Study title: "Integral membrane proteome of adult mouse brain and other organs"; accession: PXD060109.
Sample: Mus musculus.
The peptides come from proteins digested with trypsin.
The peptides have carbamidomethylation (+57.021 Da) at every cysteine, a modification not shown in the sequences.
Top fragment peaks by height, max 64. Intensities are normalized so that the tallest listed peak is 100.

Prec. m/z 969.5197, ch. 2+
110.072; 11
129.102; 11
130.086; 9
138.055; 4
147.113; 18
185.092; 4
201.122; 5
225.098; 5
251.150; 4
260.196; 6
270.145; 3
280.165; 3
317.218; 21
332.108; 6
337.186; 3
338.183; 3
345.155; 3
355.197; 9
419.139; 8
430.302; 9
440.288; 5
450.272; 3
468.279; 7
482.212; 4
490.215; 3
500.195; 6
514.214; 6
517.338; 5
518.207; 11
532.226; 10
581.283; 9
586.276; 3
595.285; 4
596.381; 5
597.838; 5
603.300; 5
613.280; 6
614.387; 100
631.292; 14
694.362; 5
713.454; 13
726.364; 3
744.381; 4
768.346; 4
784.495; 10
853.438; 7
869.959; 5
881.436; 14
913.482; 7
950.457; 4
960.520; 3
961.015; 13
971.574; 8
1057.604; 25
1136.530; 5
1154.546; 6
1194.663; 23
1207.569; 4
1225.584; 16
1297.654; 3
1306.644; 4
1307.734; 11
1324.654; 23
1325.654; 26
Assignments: 147.11 [y1] | 260.20 [y2] | 317.22 [y3] | 430.30 [y4] | 517.34 [y5] | 614.39 [y6] | 713.45 [y7] | 784.50 [y8] | 1057.60 [y10] | 1194.66 [y11] | 597.84 [y11^2] | 1307.73 [y12] | 201.12 [b2] | 532.23 [b5] | 631.29 [b6] | 744.38 [b7] | 881.44 [b8] | 1154.55 [b10] | 1225.58 [b11] | 1324.65 [b12] | 129.10 [y1-18] | 130.09 [y1-17] | 596.38 [y6-18] | 270.15 [b3-18] | 514.21 [b5-18] | 613.28 [b6-18] | 726.36 [b7-18] | 950.46 [b9-18] | 1136.53 [b10-18] | 1207.57 [b11-18] | 1306.64 [b12-18] | 603.30 [a6] | 853.44 [a8] | 960.52 [parent-18^2] | 961.02 [parent-17^2] | 185.09 [internal-PS] | 225.10 [internal-HS] | 251.15 [internal-LH] | 332.11 [internal-SED] | 338.18 [internal-LHS] | 345.16 [internal-SWA] | 355.20 [internal-AVPS] | 419.14 [internal-SSED] | 468.28 [internal-PSLGL] | 482.21 [internal-HSWA] | 110.07 [imm. H] | 1325.65 [b12 M+1]
Proposed peptide: ISSEDVLHSWAVPSLGLK
Estimated confidence: 0.99
PTMs: none | Calculated mass: 1937.0258 Da | Precursor error: -0.5 ppm | Precursor neutral mass: 1937.025 Da | Stretches of unproven order: I1-S2, S3-D5, S9-W10